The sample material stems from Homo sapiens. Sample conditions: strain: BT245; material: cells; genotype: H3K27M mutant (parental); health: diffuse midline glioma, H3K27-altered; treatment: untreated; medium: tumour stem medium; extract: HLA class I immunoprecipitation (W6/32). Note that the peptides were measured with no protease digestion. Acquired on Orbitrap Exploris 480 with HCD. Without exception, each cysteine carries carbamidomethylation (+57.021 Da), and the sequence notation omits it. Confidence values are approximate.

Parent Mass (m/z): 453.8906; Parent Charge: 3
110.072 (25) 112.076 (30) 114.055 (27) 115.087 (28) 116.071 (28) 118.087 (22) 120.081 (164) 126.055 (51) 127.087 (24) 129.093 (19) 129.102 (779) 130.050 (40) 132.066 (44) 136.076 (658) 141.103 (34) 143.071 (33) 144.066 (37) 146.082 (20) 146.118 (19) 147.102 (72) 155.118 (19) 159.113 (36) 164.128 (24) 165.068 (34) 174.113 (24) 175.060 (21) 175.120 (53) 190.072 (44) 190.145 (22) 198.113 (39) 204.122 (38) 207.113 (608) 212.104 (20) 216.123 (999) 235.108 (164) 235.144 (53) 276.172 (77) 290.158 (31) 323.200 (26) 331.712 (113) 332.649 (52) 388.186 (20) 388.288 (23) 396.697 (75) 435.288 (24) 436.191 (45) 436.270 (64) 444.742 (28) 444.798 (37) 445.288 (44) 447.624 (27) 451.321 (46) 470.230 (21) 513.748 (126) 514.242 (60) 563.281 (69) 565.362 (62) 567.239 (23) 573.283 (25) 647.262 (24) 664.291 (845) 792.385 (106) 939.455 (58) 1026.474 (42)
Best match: AYVSFKPCMTR
Assignment confidence: almost certain, 99%
Mods: only the fixed ones; Chemical formula: C60H94N16O16S2; Calculated mass: 1358.6475 Da; Error: +1.8 ppm; Cleavages seen: 7 of 10; Source protein: E3 ubiquitin-protein ligase Praja-2 (PJA2, O43164); Taxon: Homo sapiens
Fragment ions:
110.072 (25) [unassigned] 112.076 (30) [unassigned] 114.055 (27) [unassigned] 115.087 (28) [unassigned] 116.071 (28) [unassigned] 118.087 (22) [unassigned] 120.081 (164) [imm. F] 126.055 (51) [unassigned] 127.087 (24) [unassigned] 129.093 (19) [unassigned] 129.102 (779) [unassigned] 130.050 (40) [unassigned] 132.066 (44) [unassigned] 136.076 (658) [imm. Y] 141.103 (34) [unassigned] 143.071 (33) [unassigned] 144.066 (37) [unassigned] 146.082 (20) [unassigned] 146.118 (19) [unassigned] 147.102 (72) [unassigned] 155.118 (19) [unassigned] 159.113 (36) [unassigned] 164.128 (24) [unassigned] 165.068 (34) [unassigned] 174.113 (24) [unassigned] 175.060 (21) [unassigned] 175.120 (53) [y1] 190.072 (44) [unassigned] 190.145 (22) [unassigned] 198.113 (39) [unassigned] 204.122 (38) [unassigned] 207.113 (608) [a2] 212.104 (20) [unassigned] 216.123 (999) [unassigned] 235.108 (164) [b2] 235.144 (53) [unassigned] 276.172 (77) [int(FK)] 290.158 (31) [unassigned] 323.200 (26) [unassigned] 331.712 (113) [unassigned] 332.649 (52) [y5(2+)] 388.186 (20) [y6-NH3(2+)] 388.288 (23) [unassigned] 396.697 (75) [y6(2+)] 435.288 (24) [unassigned] 436.191 (45) [unassigned] 436.270 (64) [unassigned] 444.742 (28) [unassigned] 444.798 (37) [unassigned] 445.288 (44) [unassigned] 447.624 (27) [unassigned] 451.321 (46) [unassigned] 470.230 (21) [y7(2+)] 513.748 (126) [y8(2+)] 514.242 (60) [unassigned] 563.281 (69) [y9(2+)] 565.362 (62) [unassigned] 567.239 (23) [y4] 573.283 (25) [unassigned] 647.262 (24) [y5-NH3] 664.291 (845) [y5] 792.385 (106) [y6] 939.455 (58) [y7] 1026.474 (42) [unassigned]